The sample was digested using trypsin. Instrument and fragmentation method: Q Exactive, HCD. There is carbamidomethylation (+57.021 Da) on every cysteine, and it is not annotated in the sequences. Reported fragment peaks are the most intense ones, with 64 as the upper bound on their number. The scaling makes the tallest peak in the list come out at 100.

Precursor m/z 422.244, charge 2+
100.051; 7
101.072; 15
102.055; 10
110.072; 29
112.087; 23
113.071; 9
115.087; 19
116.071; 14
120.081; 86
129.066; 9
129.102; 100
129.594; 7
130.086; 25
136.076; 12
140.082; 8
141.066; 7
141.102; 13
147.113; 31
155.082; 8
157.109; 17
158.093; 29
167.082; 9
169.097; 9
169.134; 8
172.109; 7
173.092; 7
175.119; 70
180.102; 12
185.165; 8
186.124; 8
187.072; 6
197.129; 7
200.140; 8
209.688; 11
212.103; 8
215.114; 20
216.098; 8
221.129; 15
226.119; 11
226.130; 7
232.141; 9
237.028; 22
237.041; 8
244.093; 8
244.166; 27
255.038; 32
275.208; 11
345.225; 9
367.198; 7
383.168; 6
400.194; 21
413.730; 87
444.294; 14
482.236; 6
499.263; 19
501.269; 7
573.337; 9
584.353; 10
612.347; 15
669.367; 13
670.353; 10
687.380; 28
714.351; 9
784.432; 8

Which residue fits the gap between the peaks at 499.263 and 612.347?
The residue matching the gap of 113.084 is leucine or isoleucine (L/I), residue mass 113.084.

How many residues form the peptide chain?
Residues: 7.

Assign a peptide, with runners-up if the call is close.
1) RNEVLGR	confident

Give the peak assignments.
y1+ 175.119, y2+ 232.141, y3+ 345.225, y4+ 444.294, y5+ 573.337, y6+ 687.380, b3+ 400.194, b4+ 499.263, b5+ 612.347, b6+ 669.367, y1-H2O+ 157.109, y1-NH3+ 158.093, y2-NH3+ 215.114, y6-NH3+ 670.353, b3-NH3+ 383.168, b4-NH3+ 482.236, a5+ 584.353, p-NH3++ 413.730, imm(E) 102.055, imm(R-NH3) 112.087

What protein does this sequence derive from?
SH3 domain-containing protein (BOX15_Mlig018154g1, A0A267GU25), residues 22 to 28; the same sequence is also encoded elsewhere (other genes: 2).

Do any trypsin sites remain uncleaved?
1 missed, following R1.

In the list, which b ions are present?
b3, b4, b5 and b6.